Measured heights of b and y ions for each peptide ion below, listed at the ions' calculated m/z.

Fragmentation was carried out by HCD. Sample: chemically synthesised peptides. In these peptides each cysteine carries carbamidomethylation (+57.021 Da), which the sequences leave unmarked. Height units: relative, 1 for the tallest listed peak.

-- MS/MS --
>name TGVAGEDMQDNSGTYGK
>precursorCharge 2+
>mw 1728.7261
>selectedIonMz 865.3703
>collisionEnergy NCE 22
m/z | RA | Ion
:-: | :-: | :-:
147.11 | 0.06 | y_1
159.08 | 0.06 | b_2
204.13 | 0.33 | y_2
258.14 | 0.49 | b_3
329.18 | 0.37 | b_4
367.20 | 0.26 | y_3
386.20 | 0.07 | b_5
468.25 | 0.08 | y_4
515.25 | 0.25 | b_6
525.27 | 0.14 | y_5
612.30 | 0.15 | y_6
630.27 | 0.21 | b_7
701.28 | 0.09 | y_13^2
726.34 | 0.19 | y_7
736.80 | 1.00 | y_14^2
761.31 | 0.14 | b_8
786.34 | 0.21 | y_15^2
814.85 | 0.07 | y_16^2
841.37 | 0.38 | y_8
889.37 | 0.14 | b_9
969.43 | 0.31 | y_9
1004.40 | 0.10 | b_10
1100.47 | 0.25 | y_10
1118.44 | 0.07 | b_11
1205.47 | 0.05 | b_12
1215.49 | 0.49 | y_11
1262.50 | 0.03 | b_13
1344.54 | 0.18 | y_12
1363.54 | 0.07 | b_14
1401.56 | 0.62 | y_13
1472.60 | 0.26 | y_14
1526.61 | 0.08 | b_15
1583.63 | 0.02 | b_16

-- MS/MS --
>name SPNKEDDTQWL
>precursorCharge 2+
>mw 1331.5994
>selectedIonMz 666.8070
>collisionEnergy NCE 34
m/z | RA | Ion
:-: | :-: | :-:
132.10 | 0.30 | y_1
185.09 | 0.26 | b_2
299.14 | 0.07 | b_3
318.18 | 0.85 | y_2
393.67 | 0.12 | b_7^2
427.23 | 0.25 | b_4
444.19 | 0.20 | b_8^2
508.22 | 0.12 | b_9^2
556.27 | 0.26 | b_5
601.26 | 0.09 | b_10^2
671.30 | 0.22 | b_6
786.33 | 0.40 | b_7
887.37 | 0.33 | b_8
1015.43 | 1.00 | b_9

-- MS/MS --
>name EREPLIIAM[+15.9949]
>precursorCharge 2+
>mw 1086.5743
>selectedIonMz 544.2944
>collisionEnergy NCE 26
m/z | RA | Ion
:-: | :-: | :-:
166.05 | 0.69 | y_1
237.09 | 1.00 | y_2
286.15 | 0.01 | b_2
313.17 | 0.01 | b_5^2
350.17 | 0.28 | y_3
369.71 | 0.04 | b_6^2
415.19 | 0.03 | b_3
426.25 | 0.12 | b_7^2
461.77 | 0.06 | b_8^2
463.26 | 0.03 | y_4
576.34 | 0.01 | y_5
625.33 | 0.10 | b_5
673.40 | 0.01 | y_6
738.41 | 0.56 | b_6
802.44 | 0.01 | y_7
851.50 | 0.66 | b_7
922.54 | 0.36 | b_8

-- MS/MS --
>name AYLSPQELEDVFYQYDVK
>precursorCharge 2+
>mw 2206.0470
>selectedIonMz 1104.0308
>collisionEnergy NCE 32
m/z | RA | Ion
:-: | :-: | :-:
147.11 | 0.16 | y_1
235.11 | 1.00 | b_2
246.18 | 0.19 | y_2
348.19 | 0.32 | b_3
361.21 | 0.16 | y_3
435.22 | 0.14 | b_4
524.27 | 0.29 | y_4
652.33 | 0.26 | y_5
815.39 | 0.42 | y_6
886.92 | 0.27 | y_14^2
962.46 | 0.52 | y_7
1061.53 | 0.29 | y_8
1176.56 | 0.38 | y_9
1305.60 | 0.45 | y_10
1418.68 | 0.33 | y_11
1547.73 | 0.17 | y_12
1772.84 | 0.24 | y_14

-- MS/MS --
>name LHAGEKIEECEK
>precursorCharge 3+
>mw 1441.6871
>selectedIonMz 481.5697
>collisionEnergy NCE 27
m/z | RA | Ion
:-: | :-: | :-:
147.11 | 0.03 | y_1
251.15 | 0.35 | b_2
276.16 | 0.01 | y_2
318.68 | 0.03 | b_6^2
322.19 | 0.06 | b_3
375.22 | 0.04 | b_7^2
379.21 | 0.01 | b_4
404.18 | 0.04 | y_6^2
436.19 | 0.04 | y_3
439.74 | 0.01 | b_8^2
468.23 | 0.04 | y_7^2
504.26 | 0.01 | b_9^2
508.25 | 0.05 | b_5
532.75 | 0.01 | y_8^2
561.26 | 0.16 | y_9^2
565.23 | 0.07 | y_4
584.28 | 0.01 | b_10^2
596.78 | 1.00 | y_10^2
636.35 | 0.06 | b_6
648.80 | 0.01 | b_11^2
665.31 | 0.14 | y_11^2
694.27 | 0.19 | y_5
807.36 | 0.09 | y_6
935.45 | 0.01 | y_7
1007.52 | 0.01 | b_9
1121.51 | 0.01 | y_9

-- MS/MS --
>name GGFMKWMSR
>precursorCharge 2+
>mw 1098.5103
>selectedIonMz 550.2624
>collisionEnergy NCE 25
m/z | RA | Ion
:-: | :-: | :-:
115.05 | 0.01 | b_2
175.12 | 0.09 | y_1
262.12 | 0.52 | b_3
262.15 | 0.10 | y_2
354.19 | 0.18 | y_5^2
393.16 | 0.16 | b_4
393.19 | 0.23 | y_3
419.71 | 0.27 | y_6^2
493.24 | 0.27 | y_7^2
521.25 | 0.05 | b_5
521.75 | 0.15 | y_8^2
579.27 | 1.00 | y_4
707.37 | 0.56 | y_5
838.41 | 0.23 | y_6
925.41 | 0.05 | b_8
985.47 | 0.03 | y_7

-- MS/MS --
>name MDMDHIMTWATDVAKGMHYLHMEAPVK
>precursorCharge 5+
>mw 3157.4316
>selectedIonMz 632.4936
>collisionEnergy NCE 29
m/z | RA | Ion
:-: | :-: | :-:
147.11 | 0.62 | y_1
246.18 | 0.05 | y_2
247.07 | 0.69 | b_2
272.16 | 0.08 | y_5^2
315.60 | 0.15 | b_5^2
343.23 | 0.26 | y_3
372.15 | 0.15 | b_6^2
406.21 | 0.48 | y_7^2
414.27 | 0.31 | y_4
462.75 | 0.14 | y_8^2
471.57 | 0.09 | y_12^3
488.19 | 0.07 | b_8^2
537.94 | 0.14 | y_14^3
543.31 | 0.17 | y_5
544.28 | 0.18 | y_9^2
570.97 | 0.36 | y_15^3
609.31 | 0.27 | y_16^3
612.81 | 0.16 | y_10^2
630.20 | 0.45 | b_5
642.99 | 0.82 | y_17^3
666.67 | 1.00 | y_18^3
674.35 | 0.31 | y_6
706.84 | 0.50 | y_12^2
728.70 | 0.48 | y_19^3
762.38 | 0.66 | y_20^3
770.89 | 0.38 | y_13^2
806.06 | 0.47 | y_21^3
806.41 | 0.89 | y_14^2
811.41 | 0.41 | y_7
855.94 | 0.16 | y_15^2
874.33 | 0.15 | b_7
913.46 | 0.27 | y_16^2
924.50 | 0.15 | y_8
963.98 | 0.31 | y_17^2
975.37 | 0.18 | b_8
999.50 | 0.22 | y_18^2
1087.56 | 0.09 | y_9

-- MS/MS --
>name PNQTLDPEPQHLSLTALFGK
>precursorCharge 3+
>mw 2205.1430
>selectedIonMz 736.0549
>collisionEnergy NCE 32
m/z | RA | Ion
:-: | :-: | :-:
147.11 | 0.18 | y_1
204.13 | 0.44 | y_2
212.10 | 0.73 | b_2
268.17 | 0.05 | y_5^2
340.16 | 0.42 | b_3
351.20 | 0.45 | y_3
441.21 | 0.21 | b_4
464.29 | 0.11 | y_4
535.32 | 0.08 | y_5
543.82 | 0.25 | y_10^2
554.29 | 0.10 | b_5
629.30 | 0.09 | b_11^2
636.37 | 0.12 | y_6
656.37 | 1.00 | y_12^2
669.32 | 0.47 | b_6
749.46 | 0.05 | y_7
769.42 | 0.90 | y_14^2
826.94 | 0.21 | y_15^2
836.49 | 0.35 | y_8
883.48 | 0.14 | y_16^2
934.00 | 0.14 | y_17^2
949.57 | 0.20 | y_9
998.03 | 0.04 | y_18^2
1055.05 | 0.06 | y_19^2
1086.63 | 0.18 | y_10
1311.74 | 0.18 | y_12
1537.84 | 0.06 | y_14

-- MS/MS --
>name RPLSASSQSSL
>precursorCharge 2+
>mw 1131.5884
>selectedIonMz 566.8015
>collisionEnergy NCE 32
m/z | RA | Ion
:-: | :-: | :-:
132.10 | 0.33 | y_1
219.13 | 0.66 | y_2
254.16 | 0.08 | b_2
306.17 | 0.18 | y_3
306.68 | 0.06 | b_6^2
350.19 | 0.07 | b_7^2
367.25 | 0.11 | b_3
414.22 | 0.13 | b_8^2
434.22 | 0.03 | y_4
454.28 | 0.10 | b_4
457.74 | 0.17 | b_9^2
501.25 | 0.03 | b_10^2
525.31 | 0.29 | b_5
612.35 | 0.46 | b_6
699.38 | 0.48 | b_7
827.44 | 1.00 | b_8
914.47 | 0.66 | b_9
1001.50 | 0.30 | b_10

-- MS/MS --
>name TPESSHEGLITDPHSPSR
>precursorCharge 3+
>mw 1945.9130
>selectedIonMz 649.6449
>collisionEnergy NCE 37
m/z | RA | Ion
:-: | :-: | :-:
175.12 | 0.36 | y_1
199.11 | 0.19 | b_2
292.15 | 0.50 | y_5^2
340.68 | 0.78 | y_6^2
359.20 | 0.24 | y_3
413.17 | 0.17 | b_8^2
446.24 | 0.71 | y_4
583.29 | 0.25 | y_5
639.27 | 0.08 | b_6
680.35 | 1.00 | y_6
768.32 | 0.08 | b_7
825.34 | 0.08 | b_8
896.42 | 0.14 | y_8
938.42 | 0.19 | b_9
1009.51 | 0.10 | y_9
1179.61 | 0.08 | y_11